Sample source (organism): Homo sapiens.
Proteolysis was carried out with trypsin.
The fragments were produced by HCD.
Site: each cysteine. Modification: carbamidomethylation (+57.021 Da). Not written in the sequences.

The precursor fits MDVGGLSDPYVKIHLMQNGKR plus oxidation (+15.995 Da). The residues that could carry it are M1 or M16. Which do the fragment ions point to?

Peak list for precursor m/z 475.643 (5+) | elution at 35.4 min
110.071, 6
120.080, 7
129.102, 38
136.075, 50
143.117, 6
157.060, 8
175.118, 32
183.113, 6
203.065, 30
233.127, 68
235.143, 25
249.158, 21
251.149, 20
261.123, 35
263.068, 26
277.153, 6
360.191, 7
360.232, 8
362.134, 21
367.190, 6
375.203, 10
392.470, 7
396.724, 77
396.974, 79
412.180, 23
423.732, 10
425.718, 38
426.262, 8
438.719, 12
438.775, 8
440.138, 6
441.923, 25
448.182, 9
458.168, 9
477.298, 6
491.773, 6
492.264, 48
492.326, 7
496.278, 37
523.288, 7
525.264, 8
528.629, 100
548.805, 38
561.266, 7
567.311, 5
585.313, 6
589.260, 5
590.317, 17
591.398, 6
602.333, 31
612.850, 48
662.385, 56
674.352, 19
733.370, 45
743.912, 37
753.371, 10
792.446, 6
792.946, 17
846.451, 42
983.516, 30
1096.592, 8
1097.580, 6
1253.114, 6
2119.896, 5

The position is M1, as in M(ox)DVGGLSDPYVKIHLMQNGKR. The observation of y13^3 at 528.629, y10^2 at 612.850 and y11^2 at 662.385 is consistent with M1 and inconsistent with M16.

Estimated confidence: 0.99
Labelled peaks: y13^3 at 528.629, internal-PY-28 at 233.127, y11^2 at 662.385, Y immonium at 136.075, y10^2 at 612.850, y8^2 at 492.264, y6 at 733.370, y7 at 846.451, y9^2 at 548.805, y12^3 at 496.278, y12^2 at 743.912, internal-PY at 261.123, y1 at 175.118, y5 at 602.333, y8 at 983.516, internal-SD at 203.065, b2 at 263.068, y11^3 at 441.923, b5-64 at 412.180, b3 at 362.134, internal-IH at 251.149, y7^2 at 423.732, b5-18 at 458.168, y3 at 360.232, y9 at 1096.592, b6-64 at 525.264, internal-KIHL at 492.326, internal-PYV at 360.191, a6 at 561.266, H immonium at 110.071, y5-17 at 585.313, y13^2 at 792.446, y6^2 at 367.190, b6 at 589.260